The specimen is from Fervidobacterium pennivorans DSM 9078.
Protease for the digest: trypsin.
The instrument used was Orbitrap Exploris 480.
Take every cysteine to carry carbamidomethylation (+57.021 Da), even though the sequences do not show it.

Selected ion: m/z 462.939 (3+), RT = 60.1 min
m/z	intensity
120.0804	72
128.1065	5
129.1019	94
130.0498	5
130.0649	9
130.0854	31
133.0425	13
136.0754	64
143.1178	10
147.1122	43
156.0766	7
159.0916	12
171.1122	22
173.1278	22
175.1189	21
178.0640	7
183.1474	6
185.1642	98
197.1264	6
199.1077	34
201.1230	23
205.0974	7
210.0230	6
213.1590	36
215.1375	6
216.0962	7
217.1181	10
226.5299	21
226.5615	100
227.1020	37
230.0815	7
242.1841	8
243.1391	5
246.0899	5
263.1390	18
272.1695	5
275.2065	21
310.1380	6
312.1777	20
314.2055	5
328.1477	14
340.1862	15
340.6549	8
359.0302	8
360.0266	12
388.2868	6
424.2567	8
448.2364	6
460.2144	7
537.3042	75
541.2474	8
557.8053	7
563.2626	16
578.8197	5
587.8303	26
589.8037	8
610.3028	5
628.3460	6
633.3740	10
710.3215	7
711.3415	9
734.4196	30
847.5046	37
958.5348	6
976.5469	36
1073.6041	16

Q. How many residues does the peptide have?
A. 12 residues.

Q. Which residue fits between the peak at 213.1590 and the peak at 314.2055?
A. Observed difference: 101.0465. Matching residue: threonine (T). Residue mass: 101.0477.

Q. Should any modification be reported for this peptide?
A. No, none to report.

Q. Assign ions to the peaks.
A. y1 +K 147.1122, y2 +K 275.2065, y3 +L 388.2868, y5 +NM 633.3740, y6 +T 734.4196, y7 +L 847.5046, y7++ 424.2567, y8 +E 976.5469, y9 +P 1073.6041, y9++ 537.3042, y10++ +T 587.8303, b2 +IV 213.1590, b3 +T 314.2055, y1-H2O 129.1019, y1-NH3 130.0854, y8-H2O 958.5348, y10-H2O++ 578.8197, a2 185.1642, int TPE-H2O 310.1380, int TPE 328.1477, int PEL 340.1862

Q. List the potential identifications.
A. IVTPELTNMLKK (0.99)

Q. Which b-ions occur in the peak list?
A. b2 and b3.